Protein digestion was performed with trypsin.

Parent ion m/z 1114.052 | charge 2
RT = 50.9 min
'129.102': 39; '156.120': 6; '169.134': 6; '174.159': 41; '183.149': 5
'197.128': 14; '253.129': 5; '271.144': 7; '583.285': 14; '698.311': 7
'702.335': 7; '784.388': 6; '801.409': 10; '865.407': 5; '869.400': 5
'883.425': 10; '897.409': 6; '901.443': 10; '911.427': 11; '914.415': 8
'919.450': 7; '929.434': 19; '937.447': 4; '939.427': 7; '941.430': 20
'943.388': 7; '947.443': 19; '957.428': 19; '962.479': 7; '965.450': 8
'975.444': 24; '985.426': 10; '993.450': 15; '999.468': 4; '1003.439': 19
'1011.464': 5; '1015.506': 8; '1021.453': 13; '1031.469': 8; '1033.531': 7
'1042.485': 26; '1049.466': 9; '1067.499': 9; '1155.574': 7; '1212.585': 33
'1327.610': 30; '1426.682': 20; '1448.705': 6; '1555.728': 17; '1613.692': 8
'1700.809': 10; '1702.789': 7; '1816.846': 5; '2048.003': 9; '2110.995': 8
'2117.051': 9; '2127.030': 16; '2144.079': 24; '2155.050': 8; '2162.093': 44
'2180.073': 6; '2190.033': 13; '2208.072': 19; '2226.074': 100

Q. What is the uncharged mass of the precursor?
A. Take the m/z, subtract 1.00728, multiply what remains by 2, and you get 2226.089 Da.

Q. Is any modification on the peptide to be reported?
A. No, none.

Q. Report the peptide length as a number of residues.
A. The peptide has 21 residues.

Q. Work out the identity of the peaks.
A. y12 at 1212.585, y13 at 1327.610, y10 at 1042.485, y14 at 1426.682, y9 at 941.430, y15 at 1555.728, b2 at 197.128, y5 at 583.285, b7 at 801.409, y20-NH3 at 2110.995, b9 at 1015.506, y6 at 698.311, y16 at 1702.789, y11 at 1155.574, a2 at 169.134, b7-NH3 at 784.388, y17 at 1816.846

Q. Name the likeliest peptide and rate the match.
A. VPITNFEVDGLTGSVDSSAYR
Assignment confidence: 99%

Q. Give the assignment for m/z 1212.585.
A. The m/z 1212.585 peak is y12, meaning the last 12 residues (GLTGSVDSSAYR), charge 1+.